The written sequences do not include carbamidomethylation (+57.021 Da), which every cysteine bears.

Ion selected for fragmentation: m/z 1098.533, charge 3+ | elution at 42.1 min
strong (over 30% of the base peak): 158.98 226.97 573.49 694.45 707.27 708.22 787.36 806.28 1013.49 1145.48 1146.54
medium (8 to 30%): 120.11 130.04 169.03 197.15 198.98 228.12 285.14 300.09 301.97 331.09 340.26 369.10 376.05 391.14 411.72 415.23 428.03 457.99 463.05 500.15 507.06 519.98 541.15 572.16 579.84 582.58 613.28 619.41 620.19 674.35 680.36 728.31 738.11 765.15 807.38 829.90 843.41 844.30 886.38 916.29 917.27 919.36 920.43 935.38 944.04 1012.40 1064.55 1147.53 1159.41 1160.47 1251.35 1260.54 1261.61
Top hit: SDQLFHNGLFIDWLSEMDPEIVSTQLMK 0.99
Modifications: none
Molecular formula: C148H225N35O46S2
Protein match: Integrator complex subunit 1 (IntS1, Q9W1C5)
Position in protein: 1445-1472
Taxon: Drosophila melanogaster
Precursor neutral mass: 3292.577 Da
Residues the ladder does not order: S1-Q3, L4-H6, N7-L9, I11-D12, S15-M17, P19-E20, T24-Q25, L26-K28
Peaks accounted for:
- y3 +LMK, 391.14
- y5 +TQ, 620.19
- y6 +S, 707.27
- y7 +V, 806.28
- y8 +I, 919.36
- y10 +PE, 1145.48
- y10++, 573.49
- y11 +D, 1260.54
- b3 +SDQ, 331.09
- b6 +LFH, 728.31
- b9 +NGL, 1012.40
- b10 +F, 1159.41
- b12++ +ID, 694.45
- b13++ +W, 787.36
- b14++ +L, 844.30
- imm F, 120.11
- imm W, 158.98
- y7 isotope, 807.38
- b10 isotope, 1160.47
- y11 isotope, 1261.61

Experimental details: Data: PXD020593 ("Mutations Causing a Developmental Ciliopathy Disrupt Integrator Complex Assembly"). Organisms in this study: Drosophila melanogaster and Homo sapiens. Nuclear extracts, anti-FLAG agarose immunoprecipitation, S-Trap digestion with trypsin; nanoLC-MS/MS on C18 PepMap column, Orbitrap Fusion, positive mode top-speed DDA with ion-trap CID MS/MS, label free. Digestion of the proteins employed trypsin. The mass spectrometer used for acquisition was Orbitrap Fusion. Low-resolution MS/MS; allow 0.5 m/z on fragment masses.